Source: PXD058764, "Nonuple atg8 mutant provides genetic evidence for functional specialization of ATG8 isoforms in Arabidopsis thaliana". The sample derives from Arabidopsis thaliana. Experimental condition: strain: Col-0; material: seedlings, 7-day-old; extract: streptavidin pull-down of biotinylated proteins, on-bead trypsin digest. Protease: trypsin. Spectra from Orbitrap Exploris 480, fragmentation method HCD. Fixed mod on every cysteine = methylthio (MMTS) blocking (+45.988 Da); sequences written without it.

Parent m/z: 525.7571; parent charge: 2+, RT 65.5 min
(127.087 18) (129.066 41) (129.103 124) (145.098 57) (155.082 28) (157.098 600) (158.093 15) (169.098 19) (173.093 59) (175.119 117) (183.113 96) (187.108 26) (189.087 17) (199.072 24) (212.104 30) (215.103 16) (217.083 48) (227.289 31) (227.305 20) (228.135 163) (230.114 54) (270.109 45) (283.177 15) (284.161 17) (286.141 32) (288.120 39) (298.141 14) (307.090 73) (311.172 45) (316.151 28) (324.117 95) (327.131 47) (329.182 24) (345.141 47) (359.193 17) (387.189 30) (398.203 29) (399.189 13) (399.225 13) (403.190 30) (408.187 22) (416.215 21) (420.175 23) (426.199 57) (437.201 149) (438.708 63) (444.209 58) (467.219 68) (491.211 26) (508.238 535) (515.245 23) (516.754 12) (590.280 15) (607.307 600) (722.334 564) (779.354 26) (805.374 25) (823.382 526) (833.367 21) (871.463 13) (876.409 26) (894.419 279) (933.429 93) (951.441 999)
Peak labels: 175.119 [y1 +R], 324.117 [y2 +C], 437.201 [y3 +I], 508.238 [y4 +A], 607.307 [y5 +V], 722.334 [y6 +D], 823.382 [y7 +T], 894.419 [y8 +A], 951.441 [y9 +G], 157.098 [b2 +VG], 228.135 [b3 +A], 329.182 [b4 +T], 444.209 [b5 +D], 158.093 [y1-NH3], 307.090 [y2-NH3], 420.175 [y3-NH3], 491.211 [y4-NH3], 590.280 [y5-NH3], 805.374 [y7-H2O], 403.190 [y7-H2O++], 438.708 [y8-H2O++], 933.429 [y9-H2O], 467.219 [y9-H2O++], 311.172 [b4-H2O], 426.199 [b5-H2O], 129.103 [a2], 416.215 [a5], 516.754 [p-H2O++], 129.066 [GA internal], 145.098 [AT-CO internal], 155.082 [AT-H2O internal], 173.093 [AT internal], 187.108 [DV-CO internal], 189.087 [TD-CO internal], 199.072 [TD-H2O internal], 212.104 [GAT-H2O internal], 215.103 [DV internal], 217.083 [TD internal], 230.114 [GAT internal], 270.109 [ATD-H2O internal], 286.141 [DVA internal], 288.120 [ATD internal], 298.141 [TDV-H2O internal], 316.151 [TDV internal], 345.141 [GATD internal], 387.189 [ATDV internal], 399.225 [DVAI internal]
Top hit: VGATDVAICR - high, 99%
PTMs: only the fixed ones; Calculated monoisotopic mass: 1049.4998 Da; Error: -0.1 ppm; Matched intensity: 93%; Precursor neutral mass: 1049.500 Da; Order not shown by the fragments: none